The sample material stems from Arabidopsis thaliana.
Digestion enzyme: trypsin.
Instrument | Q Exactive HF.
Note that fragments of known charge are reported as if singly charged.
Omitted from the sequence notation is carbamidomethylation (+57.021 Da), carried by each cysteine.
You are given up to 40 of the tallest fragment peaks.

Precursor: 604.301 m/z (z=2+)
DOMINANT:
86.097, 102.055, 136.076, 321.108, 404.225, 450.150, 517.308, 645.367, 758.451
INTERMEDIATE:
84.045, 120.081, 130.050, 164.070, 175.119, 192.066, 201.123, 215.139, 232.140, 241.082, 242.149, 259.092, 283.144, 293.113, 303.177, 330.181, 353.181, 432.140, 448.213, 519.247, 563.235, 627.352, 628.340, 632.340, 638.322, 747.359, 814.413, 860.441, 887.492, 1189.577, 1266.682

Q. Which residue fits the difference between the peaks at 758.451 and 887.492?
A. Measured gap 129.041 versus residue mass 129.043: a match to glutamate (E).

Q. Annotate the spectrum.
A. y1 (175.119), y2 (232.140), y3 (303.177), y4 (404.225), y5 (517.308), y6 (645.367), y7 (758.451), y8 (887.492), b1 (192.066), b2 (321.108), b3 (450.150), b4 (563.235), y6-H2O (627.352), y6-NH3 (628.340), b3-H2O (432.140), a1 (164.070), a2 (293.113), IT internal (215.139), EE-H2O internal (241.082), LQ internal (242.149), EE internal (259.092), imm E-H2O (84.045), imm L/I (86.097), imm E (102.055), imm Y (136.076)

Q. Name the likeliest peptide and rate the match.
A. [Formyl]-YEELQITAGR
Conf.: high
Also possible: none close

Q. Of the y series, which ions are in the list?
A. y1, y2, y3, y4, y5, y6, y7 and y8.

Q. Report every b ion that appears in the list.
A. b1, b2, b3 and b4.